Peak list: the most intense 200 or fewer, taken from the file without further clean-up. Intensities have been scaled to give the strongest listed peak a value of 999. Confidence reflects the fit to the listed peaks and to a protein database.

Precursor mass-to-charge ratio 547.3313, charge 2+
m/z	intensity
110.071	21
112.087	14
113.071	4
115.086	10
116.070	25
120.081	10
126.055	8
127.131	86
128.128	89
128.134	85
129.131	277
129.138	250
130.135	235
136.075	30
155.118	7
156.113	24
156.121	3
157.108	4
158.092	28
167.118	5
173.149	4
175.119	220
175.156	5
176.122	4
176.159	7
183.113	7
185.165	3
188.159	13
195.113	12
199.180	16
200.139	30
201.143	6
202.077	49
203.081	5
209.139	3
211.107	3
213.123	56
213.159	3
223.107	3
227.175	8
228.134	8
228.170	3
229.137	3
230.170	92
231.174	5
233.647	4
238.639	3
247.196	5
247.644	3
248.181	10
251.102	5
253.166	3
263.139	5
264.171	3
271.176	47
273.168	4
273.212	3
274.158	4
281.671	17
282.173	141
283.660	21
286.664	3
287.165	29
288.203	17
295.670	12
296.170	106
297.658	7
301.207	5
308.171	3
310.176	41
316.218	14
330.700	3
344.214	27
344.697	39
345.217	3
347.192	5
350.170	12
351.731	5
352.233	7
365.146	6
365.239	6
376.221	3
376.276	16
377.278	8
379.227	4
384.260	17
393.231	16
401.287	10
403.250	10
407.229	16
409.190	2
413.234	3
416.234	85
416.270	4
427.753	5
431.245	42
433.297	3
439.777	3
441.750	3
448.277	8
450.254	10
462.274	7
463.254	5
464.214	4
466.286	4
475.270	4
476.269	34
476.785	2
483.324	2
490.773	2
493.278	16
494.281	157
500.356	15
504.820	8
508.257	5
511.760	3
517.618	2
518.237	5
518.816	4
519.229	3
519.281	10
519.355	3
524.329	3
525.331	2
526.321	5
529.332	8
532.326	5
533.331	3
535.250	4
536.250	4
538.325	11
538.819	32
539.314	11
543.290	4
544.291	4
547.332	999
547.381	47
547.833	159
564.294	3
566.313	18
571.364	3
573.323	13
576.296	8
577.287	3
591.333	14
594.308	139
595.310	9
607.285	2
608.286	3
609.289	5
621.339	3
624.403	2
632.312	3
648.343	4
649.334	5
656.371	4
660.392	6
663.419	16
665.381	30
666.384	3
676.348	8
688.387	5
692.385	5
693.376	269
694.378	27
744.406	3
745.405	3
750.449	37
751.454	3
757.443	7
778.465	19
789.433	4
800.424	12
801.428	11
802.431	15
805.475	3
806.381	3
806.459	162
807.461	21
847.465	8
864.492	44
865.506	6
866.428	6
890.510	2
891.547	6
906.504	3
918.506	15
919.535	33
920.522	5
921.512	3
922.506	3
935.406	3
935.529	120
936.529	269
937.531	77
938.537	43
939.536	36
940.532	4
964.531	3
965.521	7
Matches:
* (tmt)-NSYVIIR (99%)
Molecular formula: C47[13C]4H85N12[15N]O13
Calculated monoisotopic mass: 1092.6494 Da
Explained intensity: 62%
Bonds covered: 6 of 6
Order taken from the database: none
Peak labels:
ion	m/z
y1	175.119
y2	288.203
y3	401.287
y4	500.356
y5	663.419
y6	750.449
b1	344.214
b2	431.245
b3	594.308
b4	693.376
b5	806.459
y1-H2O	157.108
y1-NH3	158.092
y2-NH3	271.176
y3-NH3	384.260
y4-NH3	483.324
b2-H2O	413.234
b3-H2O	576.296
b3-NH3	577.287
b4-NH3	676.348
b5-NH3	789.433
a1	316.218
a2	403.250
a3	566.313
a4	665.381
a5	778.465
p-H2O^2+	538.325
p-NH3^2+	538.819
p^2+	547.332
internal SYV	350.170
internal YVI	376.221
internal SYVI	463.254
imm(R-NH3)	112.087
imm(Y)	136.075
tag ion	230.170
reporter	127.131
reporter	128.128
reporter	128.134
reporter	129.131
reporter	129.138
reporter	130.135
y1 M+1	176.122
tag ion M+1	231.174
b1 M+1	345.217
p^2+ M+1	547.833
b3 M+1	595.310
a4 M+1	666.384
b4 M+1	694.378
y6 M+1	751.454
b5 M+1	807.461

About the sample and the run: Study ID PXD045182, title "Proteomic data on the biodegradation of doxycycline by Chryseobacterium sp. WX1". This sample is of Chryseobacterium sp. P567 origin. Sample conditions: strain: WX1; material: cells; time: 24 h; medium: doxycycline degradation medium. The peptides result from digestion with trypsin. The mass spectrometer used was Orbitrap Exploris 480, with HCD as the fragmentation method.